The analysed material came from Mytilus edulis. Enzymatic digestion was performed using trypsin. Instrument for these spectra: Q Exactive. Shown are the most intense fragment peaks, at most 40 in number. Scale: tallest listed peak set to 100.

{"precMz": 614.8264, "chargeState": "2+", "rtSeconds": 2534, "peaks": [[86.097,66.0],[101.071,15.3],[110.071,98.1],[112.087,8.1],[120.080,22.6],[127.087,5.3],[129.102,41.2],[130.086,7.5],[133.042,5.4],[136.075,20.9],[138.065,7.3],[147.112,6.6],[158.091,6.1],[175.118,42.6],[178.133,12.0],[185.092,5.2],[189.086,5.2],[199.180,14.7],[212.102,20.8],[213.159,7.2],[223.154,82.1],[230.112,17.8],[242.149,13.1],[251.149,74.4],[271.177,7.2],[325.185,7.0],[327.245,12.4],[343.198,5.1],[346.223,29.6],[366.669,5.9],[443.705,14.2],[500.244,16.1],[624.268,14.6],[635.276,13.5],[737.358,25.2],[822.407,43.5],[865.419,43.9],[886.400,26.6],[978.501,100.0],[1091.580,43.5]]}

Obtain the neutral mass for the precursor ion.
Applying (m/z − 1.00728) × 2 yields 1227.638 Da.

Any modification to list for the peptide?
Yes - carbamidomethylation on C6.

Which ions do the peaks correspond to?
175.12 (y1+) | 624.27 (y5+) | 737.36 (y6+) | 865.42 (y7+) | 978.50 (y8+) | 1091.58 (y9+) | 251.15 (b2+) | 158.09 (y1-NH3+) | 346.22 (b3-H2O+) | 223.15 (a2+) | 189.09 (internal ST) | 242.15 (internal LQ) | 86.10 (imm(L/I)) | 101.07 (imm(Q)) | 110.07 (imm(H)) | 112.09 (imm(R-NH3)) | 133.04 (imm(C(cam)))

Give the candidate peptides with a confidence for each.
HLLQIC(+57.02)STTR, 99%

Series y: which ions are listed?
y1, y5, y6, y7, y8 and y9.

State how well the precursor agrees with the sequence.
The calculated m/z is 614.8270, so the error is -0.9 ppm.

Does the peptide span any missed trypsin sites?
It has none.